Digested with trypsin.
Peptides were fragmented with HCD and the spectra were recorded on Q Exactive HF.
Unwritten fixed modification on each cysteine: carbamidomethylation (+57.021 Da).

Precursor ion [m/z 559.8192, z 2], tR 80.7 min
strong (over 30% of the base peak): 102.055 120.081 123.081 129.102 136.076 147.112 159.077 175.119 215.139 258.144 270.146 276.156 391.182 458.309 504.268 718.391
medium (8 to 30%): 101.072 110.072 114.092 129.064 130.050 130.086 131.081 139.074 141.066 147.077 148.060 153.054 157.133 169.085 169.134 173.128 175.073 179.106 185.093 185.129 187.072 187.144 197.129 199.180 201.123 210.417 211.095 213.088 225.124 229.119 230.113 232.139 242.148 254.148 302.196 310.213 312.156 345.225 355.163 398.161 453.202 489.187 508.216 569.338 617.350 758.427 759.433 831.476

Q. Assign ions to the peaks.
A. 147.11 (y1 +K); 276.16 (y2 +E); 391.18 (y3 +D); 504.27 (y4 +L); 617.35 (y5 +I); 718.39 (y6 +T); 831.48 (y7 +L); 175.07 (b2 +SS); 129.10 (y1-H2O); 130.09 (y1-NH3); 258.14 (y2-H2O); 270.15 (b3-H2O); 147.08 (a2); 102.06 (immonium E)

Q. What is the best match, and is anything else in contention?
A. {"SSILTILDEK": 0.99}

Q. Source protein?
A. Uncharacterized protein (PTTT1_LOCUS10721, A0A8J9S277), residues 74 to 83.

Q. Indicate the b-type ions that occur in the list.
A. b2.

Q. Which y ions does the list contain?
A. y1, y2, y3, y4, y5, y6 and y7.

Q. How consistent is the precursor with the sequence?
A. The m/z should be 559.8188 in theory, so the error is +0.7 ppm.